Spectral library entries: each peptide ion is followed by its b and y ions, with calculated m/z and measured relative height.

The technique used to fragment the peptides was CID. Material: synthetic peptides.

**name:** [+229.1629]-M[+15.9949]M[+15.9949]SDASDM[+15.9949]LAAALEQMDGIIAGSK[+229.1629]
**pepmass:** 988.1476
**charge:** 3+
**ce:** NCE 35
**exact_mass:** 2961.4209
peak_mz	Abundance	annotation
376.276	37	y1+
377.206	6	b1+
463.308	26	y2+
495.295	1	y8++
520.329	100	y3+
524.241	4	b2+
560.815	3	y9++
591.366	90	y4+
689.366	4	y11++
704.450	80	y5+
726.300	7	b4+
745.908	7	y12++
781.427	6	y13++
797.337	16	b5+
817.534	14	y6+
874.556	24	y7+
884.369	4	b6+
909.006	4	y16++
999.396	3	b7+
1083.553	3	y19++
1120.623	20	y9+
1146.432	9	b8+
1176.585	1	y21++
1248.682	9	y10+
1259.516	17	b9+
1293.619	51	y23++
1330.553	27	b10+
1377.724	4	y11+
1401.590	29	b11+
1472.627	39	b12+
1490.809	1	y12+
1561.846	4	y13+
1585.711	17	b13+
1632.883	3	y14+
1714.754	11	b14+
1817.004	1	y16+
1842.812	4	b15+

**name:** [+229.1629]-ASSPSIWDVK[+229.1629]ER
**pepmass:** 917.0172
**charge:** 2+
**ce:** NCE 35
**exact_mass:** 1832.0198
peak_mz	Abundance	annotation
301.207	8	b1+
388.239	10	b2+
475.271	18	b3+
631.359	2	y8++
659.356	11	b5+
661.419	6	y3+
679.885	9	y9++
723.401	3	y10++
760.488	100	y4+
765.440	6	b10++
766.917	6	y11++
772.440	12	b6+
829.961	20	b11++
875.515	11	y5+
958.520	6	b7+
1061.594	16	y6+
1073.547	82	b8+
1172.615	5	b9+
1174.678	5	y7+
1261.710	4	y8+
1358.763	37	y9+
1445.795	8	y10+
1529.873	1	b10+
1532.827	13	y11+
1658.915	12	b11+

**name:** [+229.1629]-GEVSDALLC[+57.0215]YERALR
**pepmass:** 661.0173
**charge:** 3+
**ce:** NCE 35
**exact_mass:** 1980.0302
peak_mz	Abundance	annotation
258.174	9	y4++
287.192	1	b1+
288.203	1	y2+
359.240	4	y3+
404.227	2	y6++
416.234	7	b2+
484.243	2	y7++
515.341	6	y4+
540.785	4	y8++
597.327	4	y9++
602.335	4	b4+
632.845	100	y10++
644.384	9	y5+
690.359	4	y11++
717.362	45	b5+
733.875	3	y12++
783.409	12	y13++
788.399	20	b6+
807.447	2	y6+
811.906	5	b12++
847.424	17	b13++
901.483	16	b7+
903.966	44	b14++
967.478	2	y7+
1014.567	4	b8+
1466.742	4	y12+

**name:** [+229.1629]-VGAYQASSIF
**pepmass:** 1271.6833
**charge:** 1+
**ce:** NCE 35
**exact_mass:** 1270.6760
peak_mz	Abundance	annotation
386.260	5	b2+
457.297	14	b3+
620.361	22	b4+
748.419	56	b5+
819.456	50	b6+
906.488	49	b7+
993.520	87	b8+
1106.604	100	b9+

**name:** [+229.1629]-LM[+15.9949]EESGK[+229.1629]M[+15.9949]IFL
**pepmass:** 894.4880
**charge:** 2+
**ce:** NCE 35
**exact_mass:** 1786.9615
peak_mz	Abundance	annotation
343.254	13	b1+
490.290	5	b2+
585.326	1	y8++
619.332	12	b3+
625.347	18	b7++
649.847	3	y9++
698.864	21	b8++
723.365	92	y10++
748.375	18	b4+
755.406	74	b9++
828.941	100	b10++
835.407	12	b5+
953.569	8	y6+
1040.601	20	y7+
1169.644	13	y8+
1249.686	3	b7+
1298.686	7	y9+
1396.722	1	b8+
1445.722	10	y10+

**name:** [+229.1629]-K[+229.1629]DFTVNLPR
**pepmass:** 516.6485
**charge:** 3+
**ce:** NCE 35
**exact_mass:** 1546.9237
peak_mz	Abundance	annotation
175.119	3	y1+
272.172	3	y2+
294.218	3	b1++
351.731	100	b2++
385.256	1	y3+
425.265	6	b3++
475.789	8	b4++
499.299	4	y4+
525.323	5	b5++
582.345	33	b6++
598.367	3	y5+
638.887	21	b7++
687.413	6	b8++
699.415	6	y6+
846.483	27	y7+
961.510	2	y8+

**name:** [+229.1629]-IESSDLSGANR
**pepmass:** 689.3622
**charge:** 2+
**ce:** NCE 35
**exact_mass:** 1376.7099
peak_mz	Abundance	annotation
289.162	1	y2+
343.254	16	b1+
360.199	2	y3+
417.220	4	y4+
453.717	2	y9++
472.297	31	b2+
504.252	7	y5+
559.329	6	b3+
617.337	100	y6+
646.361	7	b4+
732.363	2	y7+
761.388	83	b5+
819.396	4	y8+
874.472	8	b6+
906.428	15	y9+
961.504	3	b7+
1018.525	9	b8+
1035.470	11	y10+
1089.562	4	b9+
1203.605	3	b10+

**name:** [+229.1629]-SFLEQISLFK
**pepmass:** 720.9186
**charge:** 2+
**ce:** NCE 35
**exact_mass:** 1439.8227
peak_mz	Abundance	annotation
294.181	33	y2+
317.202	4	b1+
407.265	12	y3+
432.745	2	y7++
464.271	15	b2+
489.287	7	y8++
494.297	30	y4+
577.355	100	b3+
607.381	10	y5+
706.397	69	b4+
735.440	16	y6+
834.456	75	b5+
864.483	57	y7+
947.540	44	b6+
977.567	2	y8+
1034.572	41	b7+
1124.635	4	y9+
1147.656	27	b8+
1294.724	21	b9+

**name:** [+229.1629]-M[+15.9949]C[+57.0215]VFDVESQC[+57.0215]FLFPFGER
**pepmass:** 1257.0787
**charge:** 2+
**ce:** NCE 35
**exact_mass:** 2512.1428
peak_mz	Abundance	annotation
377.206	2	b1+
508.251	2	y4+
537.236	2	b2+
605.304	72	y5+
636.305	6	b3+
752.373	38	y6+
783.373	6	b4+
865.457	15	y7+
898.400	43	b5+
939.430	2	y15++
997.468	13	b6+
1012.525	14	y8+
1068.979	5	y17++
1126.511	19	b7+
1172.556	20	y9+
1213.543	11	b8+
1300.614	9	y10+
1341.602	5	b9+
1387.646	51	y11+
1501.632	4	b10+
1516.689	31	y12+
1615.757	100	y13+
1648.701	5	b11+
1730.784	17	y14+
1761.785	14	b12+
1877.853	20	y15+
1908.853	25	b13+
1976.921	7	y16+

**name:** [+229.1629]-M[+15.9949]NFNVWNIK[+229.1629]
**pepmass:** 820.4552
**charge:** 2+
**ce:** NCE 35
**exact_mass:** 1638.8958
peak_mz	Abundance	annotation
376.276	100	y1+
377.206	28	b1+
489.360	47	y2+
491.249	9	b2+
575.335	4	y7++
603.403	77	y3+
638.317	17	b3+
752.360	34	b4+
851.428	53	b5+
888.550	36	y5+
1002.593	53	y6+
1037.508	32	b6+
1149.662	26	y7+
1151.551	32	b7+
1263.705	43	y8+
1264.635	68	b8+